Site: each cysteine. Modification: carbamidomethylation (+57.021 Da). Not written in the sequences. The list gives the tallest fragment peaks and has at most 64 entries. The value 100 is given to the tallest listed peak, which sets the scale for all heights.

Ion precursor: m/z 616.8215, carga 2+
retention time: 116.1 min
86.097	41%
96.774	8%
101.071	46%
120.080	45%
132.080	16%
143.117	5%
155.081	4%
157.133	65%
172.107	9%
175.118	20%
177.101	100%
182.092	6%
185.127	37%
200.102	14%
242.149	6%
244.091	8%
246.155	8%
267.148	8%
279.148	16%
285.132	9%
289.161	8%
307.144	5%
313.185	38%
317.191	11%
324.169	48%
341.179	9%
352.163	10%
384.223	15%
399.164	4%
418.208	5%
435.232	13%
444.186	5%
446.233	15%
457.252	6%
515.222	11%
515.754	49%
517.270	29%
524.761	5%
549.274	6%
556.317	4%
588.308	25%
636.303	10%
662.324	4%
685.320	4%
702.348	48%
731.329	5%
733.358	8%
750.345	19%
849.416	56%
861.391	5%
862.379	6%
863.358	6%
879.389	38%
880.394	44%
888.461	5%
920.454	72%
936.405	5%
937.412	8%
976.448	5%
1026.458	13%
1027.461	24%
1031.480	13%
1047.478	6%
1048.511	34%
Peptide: AIQAFNAAEAAR - very high, 99%
Elemental formula: C53H85N17O17 | Monoisotopic mass: 1231.6309 Da | Mass error: -2.0 ppm | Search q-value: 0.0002
Identified fragments: 86.097 = imm L/I; 101.071 = imm Q; 120.080 = imm F; 157.133 = a2; 172.107 = QA-CO internal; 175.118 = y1; 185.127 = b2; 200.102 = QA internal; 242.149 = IQ internal; 246.155 = y2; 313.185 = b3; 317.191 = y3; 384.223 = b4; 446.233 = y4; 515.754 = y10-H2O++; 517.270 = y5; 524.761 = y10++; 588.308 = y6; 685.320 = y7-NH3; 702.348 = y7; 849.416 = y8; 920.454 = y9; 1031.480 = y10-NH3; 1048.511 = y10

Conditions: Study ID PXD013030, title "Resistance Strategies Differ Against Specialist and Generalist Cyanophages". Experimental condition: organism: Synechococcus; treatment: cyanophage infection. Proteolysis was carried out with trypsin. Instrument: Q Exactive (fragmentation by HCD).